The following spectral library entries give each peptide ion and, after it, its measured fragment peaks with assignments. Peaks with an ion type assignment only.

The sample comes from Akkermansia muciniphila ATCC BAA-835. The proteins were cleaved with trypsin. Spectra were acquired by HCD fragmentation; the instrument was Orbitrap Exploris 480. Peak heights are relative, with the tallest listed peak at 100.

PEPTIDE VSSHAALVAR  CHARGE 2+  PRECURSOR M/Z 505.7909
110.071|25 imm(H)
158.092|2 y1-NH3
159.112|7 a2
169.097|3 b2-H2O
175.119|16 y1
187.108|6 b2
197.103|6 int SH-CO
209.104|5 int HA
225.098|13 int SH
229.130|3 y2-NH3
246.155|3 y2
256.129|3 b3-H2O
294.119|3 int SSH-H2O
296.135|4 int SHA
312.130|6 int SSH
328.197|2 y3-NH3
345.224|6 y3
369.224|55 y7²⁺
383.212|9 b8²⁺
393.187|4 b4-H2O
403.735|9 y8-H2O²⁺
411.202|8 b4
412.740|32 y8²⁺
447.252|6 y9-H2O²⁺
456.256|43 y9²⁺
458.308|14 y4
482.236|8 b5
496.789|7 p-H2O²⁺
529.345|57 y5
553.271|5 b6
600.382|100 y6
666.357|5 b7
737.441|19 y7
765.426|2 b8
806.466|2 y8-H2O
824.474|21 y8
911.506|13 y9
Probability: 99%

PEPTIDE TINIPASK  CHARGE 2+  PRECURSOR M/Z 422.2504
129.102|25 y1-H2O
130.086|2 y1-NH3
141.101|1 int PA-CO
147.113|3 y1
169.097|3 int PA
187.144|100 a2
197.128|3 b2-H2O
200.140|6 int IN-CO
215.139|12 b2
216.135|2 y2-H2O
228.134|6 int IN
234.144|9 y2
256.129|6 int PAS
305.182|3 y3
329.182|6 b3
384.224|5 y4-H2O
402.234|79 y4
515.319|8 y5
612.335|6 y6-NH3
629.361|48 y6
742.441|3 y7
Probability: 99%